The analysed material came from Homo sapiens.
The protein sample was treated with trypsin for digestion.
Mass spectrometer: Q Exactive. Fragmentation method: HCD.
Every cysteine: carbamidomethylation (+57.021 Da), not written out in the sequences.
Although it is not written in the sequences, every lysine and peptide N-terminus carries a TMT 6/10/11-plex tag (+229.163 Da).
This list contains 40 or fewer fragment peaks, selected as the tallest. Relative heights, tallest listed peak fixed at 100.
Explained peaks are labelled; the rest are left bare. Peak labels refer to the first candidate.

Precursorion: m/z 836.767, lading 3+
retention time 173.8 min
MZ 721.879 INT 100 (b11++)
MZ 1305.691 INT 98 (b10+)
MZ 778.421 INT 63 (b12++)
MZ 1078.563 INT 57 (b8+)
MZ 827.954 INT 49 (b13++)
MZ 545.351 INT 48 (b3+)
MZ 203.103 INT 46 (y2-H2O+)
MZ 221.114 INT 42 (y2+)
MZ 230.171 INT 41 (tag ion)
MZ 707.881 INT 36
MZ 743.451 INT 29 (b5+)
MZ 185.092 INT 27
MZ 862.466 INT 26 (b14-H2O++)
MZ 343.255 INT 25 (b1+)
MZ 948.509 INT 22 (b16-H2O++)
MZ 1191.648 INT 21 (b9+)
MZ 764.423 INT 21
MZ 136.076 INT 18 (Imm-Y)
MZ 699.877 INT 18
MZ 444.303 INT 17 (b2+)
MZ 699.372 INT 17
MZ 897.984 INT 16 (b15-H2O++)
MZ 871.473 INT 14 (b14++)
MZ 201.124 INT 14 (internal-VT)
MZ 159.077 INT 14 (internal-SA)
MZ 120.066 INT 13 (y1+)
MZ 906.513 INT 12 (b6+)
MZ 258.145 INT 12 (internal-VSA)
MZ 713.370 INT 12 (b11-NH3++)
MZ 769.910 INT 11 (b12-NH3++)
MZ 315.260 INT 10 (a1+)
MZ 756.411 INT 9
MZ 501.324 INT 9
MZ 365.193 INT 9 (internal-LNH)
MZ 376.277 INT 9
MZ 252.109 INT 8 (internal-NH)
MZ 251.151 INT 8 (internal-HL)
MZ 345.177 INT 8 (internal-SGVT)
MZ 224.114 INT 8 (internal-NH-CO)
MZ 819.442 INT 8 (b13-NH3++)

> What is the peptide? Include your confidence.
{"LTTPTYGDLNHLVSATMSGVTT": "99%"}

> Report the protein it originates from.
Tubulin beta-4A chain (TUBB4A, P04350), residues 217 to 238; the same sequence is also encoded elsewhere (other genes: 5).

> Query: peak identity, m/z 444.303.
It is b2+ at m/z 444.303: the first 2 residues (LT), charge 1+.